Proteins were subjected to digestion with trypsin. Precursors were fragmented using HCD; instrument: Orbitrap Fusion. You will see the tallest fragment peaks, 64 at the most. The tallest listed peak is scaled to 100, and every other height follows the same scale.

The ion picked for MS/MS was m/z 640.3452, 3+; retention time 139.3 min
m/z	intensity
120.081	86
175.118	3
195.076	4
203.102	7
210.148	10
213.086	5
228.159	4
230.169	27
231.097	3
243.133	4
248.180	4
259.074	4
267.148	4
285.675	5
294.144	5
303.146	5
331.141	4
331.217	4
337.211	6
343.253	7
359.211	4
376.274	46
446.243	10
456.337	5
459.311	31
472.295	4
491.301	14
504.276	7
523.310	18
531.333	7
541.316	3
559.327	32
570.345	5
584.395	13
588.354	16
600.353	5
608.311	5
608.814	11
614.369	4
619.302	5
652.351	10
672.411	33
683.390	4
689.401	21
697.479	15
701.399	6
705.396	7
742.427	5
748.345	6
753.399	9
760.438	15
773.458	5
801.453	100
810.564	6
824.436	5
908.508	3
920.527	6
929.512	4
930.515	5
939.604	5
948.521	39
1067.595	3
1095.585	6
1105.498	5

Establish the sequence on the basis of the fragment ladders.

Neutral precursor mass: 1918.014 Da, from m/z 640.3452 at charge 3+.

y ions in order from the C-terminus, measured from water plus a proton (19.018):
y1 376.274: +357.256 = K(+229.16)
y2 523.310: +147.036 = M(+15.99)
y3 652.351: +129.041 = E
y4 753.399: +101.048 = T
y5 824.436: +71.037 = A
The whole peptide (MH+) lies 1094.59 above the last y ion, matching an open gap

The b-ion series, read from the N-terminus, with a start of 1.007 (one proton):
b1 359.211: +358.204 = E with the terminal +229.16
b2 446.243: +87.032 = S
b3 559.327: +113.084 = L/I
b4 672.411: +113.084 = L/I
b5 801.453: +129.042 = E
b6 948.521: +147.068 = F
b7 1095.585: +147.064 = F

This spectrum was matched to [+229.1629]-ESLLEFFATEM[+15.9949]K[+229.1629], which has a computed mass of 1918.016 Da. The mass differences alone cannot distinguish L from I.

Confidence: 0.99
Peak assignments: 120.081 [immonium F]; 203.102 [internal-TE-CO]; 213.086 [internal-TE-H2O]; 230.169 [cleaved tag]; 231.097 [internal-TE]; 243.133 [internal-LE]; 331.217 [a1]; 359.211 [b1]; 376.274 [y1]; 446.243 [b2]; 459.311 [y2-CH4SO]; 523.310 [y2]; 531.333 [a3]; 541.316 [b3-H2O]; 559.327 [b3]; 588.354 [y3-CH4SO]; 652.351 [y3]; 672.411 [b4]; 689.401 [y4-CH4SO]; 753.399 [y4]; 760.438 [y5-CH4SO]; 773.458 [a5]; 801.453 [b5]; 824.436 [y5]; 920.527 [a6]; 930.515 [b6-H2O]; 948.521 [b6]; 1067.595 [a7]; 1095.585 [b7]